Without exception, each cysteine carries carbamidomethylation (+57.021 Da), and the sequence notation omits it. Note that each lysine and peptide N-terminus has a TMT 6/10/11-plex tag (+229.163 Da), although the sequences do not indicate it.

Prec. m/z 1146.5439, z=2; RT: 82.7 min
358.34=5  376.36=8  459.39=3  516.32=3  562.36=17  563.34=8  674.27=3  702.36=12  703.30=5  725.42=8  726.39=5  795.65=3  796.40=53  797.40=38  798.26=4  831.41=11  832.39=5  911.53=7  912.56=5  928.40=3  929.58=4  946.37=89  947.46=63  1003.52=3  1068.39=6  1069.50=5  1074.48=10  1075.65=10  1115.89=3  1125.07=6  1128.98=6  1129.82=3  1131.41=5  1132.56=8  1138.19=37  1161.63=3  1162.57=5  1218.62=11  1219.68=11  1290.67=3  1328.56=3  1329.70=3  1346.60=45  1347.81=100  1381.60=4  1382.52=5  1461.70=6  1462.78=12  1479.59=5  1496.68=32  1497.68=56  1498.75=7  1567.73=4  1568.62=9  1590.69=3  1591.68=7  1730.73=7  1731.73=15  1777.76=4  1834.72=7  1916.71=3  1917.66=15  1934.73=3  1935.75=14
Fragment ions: 376.36 is y1; 459.39 is b2; 516.32 is b3; 562.36 is y2; 563.34 is y2 isotope; 702.36 is b5; 703.30 is b5 isotope; 725.42 is y3; 796.40 is y4; 831.41 is b6; 832.39 is b6 isotope; 911.53 is y5; 912.56 is y5 isotope; 928.40 is b7-H2O; 946.37 is b7; 947.46 is b7 isotope; 1003.52 is b8; 1074.48 is b9 or y6; 1161.63 is b10; 1218.62 is y8; 1328.56 is y10-H2O; 1329.70 is y10-NH3; 1346.60 is y10; 1381.60 is b12; 1461.70 is y11; 1479.59 is b13-NH3; 1496.68 is b13; 1567.73 is b14; 1590.69 is y12; 1730.73 is b15; 1934.73 is y16
Ranked matches:
- QTGGEEDGASGYDAYWK (confidence 0.99)
Modified residues: only the fixed ones; Chemical formula: C95[13C]8H148N22[15N]2O35; Calculated monoisotopic mass: 2291.0748 Da; Share of listed intensity explained: 51%; Bonds covered: 14 of 16; Neutral mass: 2291.073 Da; Order taken from the database: G4-E5, G11-Y12

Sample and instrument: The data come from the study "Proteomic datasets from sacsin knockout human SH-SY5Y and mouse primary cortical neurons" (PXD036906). Sampled organism(s): Mus musculus. Proteins were subjected to digestion with trypsin. The experiment used CID for fragmentation. Low-resolution MS/MS; allow 0.5 m/z on fragment masses.